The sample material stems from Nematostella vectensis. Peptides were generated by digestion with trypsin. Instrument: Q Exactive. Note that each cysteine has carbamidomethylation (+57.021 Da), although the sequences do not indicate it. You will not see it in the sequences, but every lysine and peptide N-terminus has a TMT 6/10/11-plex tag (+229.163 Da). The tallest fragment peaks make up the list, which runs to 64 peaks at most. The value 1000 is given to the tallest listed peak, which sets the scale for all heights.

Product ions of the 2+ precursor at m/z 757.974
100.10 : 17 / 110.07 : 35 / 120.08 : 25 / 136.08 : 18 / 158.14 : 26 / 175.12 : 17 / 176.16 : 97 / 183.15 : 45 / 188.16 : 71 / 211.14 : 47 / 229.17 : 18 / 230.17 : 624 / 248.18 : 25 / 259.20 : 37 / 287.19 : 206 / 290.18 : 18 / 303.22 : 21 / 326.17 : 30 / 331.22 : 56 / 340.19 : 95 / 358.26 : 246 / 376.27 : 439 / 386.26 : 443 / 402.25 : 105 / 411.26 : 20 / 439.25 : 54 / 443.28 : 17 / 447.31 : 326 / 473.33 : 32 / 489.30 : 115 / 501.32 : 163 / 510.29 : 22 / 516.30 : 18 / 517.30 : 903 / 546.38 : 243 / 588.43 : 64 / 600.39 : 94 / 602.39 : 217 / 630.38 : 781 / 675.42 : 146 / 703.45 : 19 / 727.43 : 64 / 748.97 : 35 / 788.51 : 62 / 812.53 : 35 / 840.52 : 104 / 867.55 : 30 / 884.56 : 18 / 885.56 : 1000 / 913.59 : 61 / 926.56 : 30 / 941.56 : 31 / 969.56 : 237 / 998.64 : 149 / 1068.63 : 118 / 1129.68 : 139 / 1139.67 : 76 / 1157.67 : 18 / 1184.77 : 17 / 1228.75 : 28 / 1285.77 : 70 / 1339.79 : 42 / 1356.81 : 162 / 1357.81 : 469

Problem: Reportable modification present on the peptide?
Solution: No, none to report.

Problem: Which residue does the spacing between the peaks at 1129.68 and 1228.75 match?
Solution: The difference is 99.07, which corresponds to valine (V), residue mass 99.07.

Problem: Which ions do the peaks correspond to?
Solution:
  376.27 y1 +K
  447.31 y2 +A
  546.38 y3 +V
  675.42 y4 +E
  788.51 y5 +L
  885.56 y6 +P
  443.28 y6++
  998.64 y7 +L
  1129.68 y8 +M
  1228.75 y9 +V
  287.19 b1 +G
  386.26 b2 +V
  517.30 b3 +M
  630.38 b4 +L
  727.43 b5 +P
  840.52 b6 +L
  969.56 b7 +E
  1068.63 b8 +V
  1139.67 b9 +A
  867.55 y6-H2O
  259.20 a1
  358.26 a2
  489.30 a3
  602.39 a4
  812.53 a6
  941.56 a7
  748.97 prec-H2O++
  183.15 int(LP-CO)
  211.14 int(LP)
  340.19 int(PLE)
  439.25 int(PLEV)
  510.29 int(PLEVA)
  230.17 cleaved tag

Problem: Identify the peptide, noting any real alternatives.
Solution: GVMLPLEVAK [secure]

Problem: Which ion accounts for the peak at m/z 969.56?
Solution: You are looking at b7 at m/z 969.56, which corresponds to the first 7 residues (GVMLPLE), charge 1+.

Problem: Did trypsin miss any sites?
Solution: None.